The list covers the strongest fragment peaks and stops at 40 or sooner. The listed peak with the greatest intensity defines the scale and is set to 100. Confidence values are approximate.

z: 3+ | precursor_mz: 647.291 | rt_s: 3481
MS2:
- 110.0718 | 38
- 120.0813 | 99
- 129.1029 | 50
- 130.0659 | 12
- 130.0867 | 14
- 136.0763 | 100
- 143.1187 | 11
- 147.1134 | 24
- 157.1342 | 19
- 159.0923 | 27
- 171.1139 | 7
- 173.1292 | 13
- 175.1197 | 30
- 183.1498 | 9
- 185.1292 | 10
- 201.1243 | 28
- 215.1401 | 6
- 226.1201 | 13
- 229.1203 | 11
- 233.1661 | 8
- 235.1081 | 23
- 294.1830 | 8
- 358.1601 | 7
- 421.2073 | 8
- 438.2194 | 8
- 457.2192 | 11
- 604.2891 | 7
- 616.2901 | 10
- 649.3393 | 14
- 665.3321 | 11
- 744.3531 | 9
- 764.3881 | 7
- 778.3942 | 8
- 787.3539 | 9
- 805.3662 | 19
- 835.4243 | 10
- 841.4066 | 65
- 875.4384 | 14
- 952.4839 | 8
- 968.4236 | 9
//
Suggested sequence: HTAFFSNYMPQFYMR, probability 99%
Modifications: none | Theoretical neutral mass: 1938.8545 Da | Intensity explained: 57% | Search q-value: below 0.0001 | Residues whose order the peaks leave open: H1-F4, S6-N7, F12-M14
Fragment ions: 110.0718 = imm H, 120.0813 = imm F, 136.0763 = imm Y, 175.1197 = y1, 226.1201 = internal PQ, 235.1081 = internal FS, 421.2073 = y6(2+), 457.2192 = b4, 604.2891 = b5, 616.2901 = y4, 744.3531 = y5, 787.3539 = b7-18, 805.3662 = b7, 841.4066 = y6, 968.4236 = b8

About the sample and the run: Digestion enzyme: trypsin. Note that fragmentation was by HCD.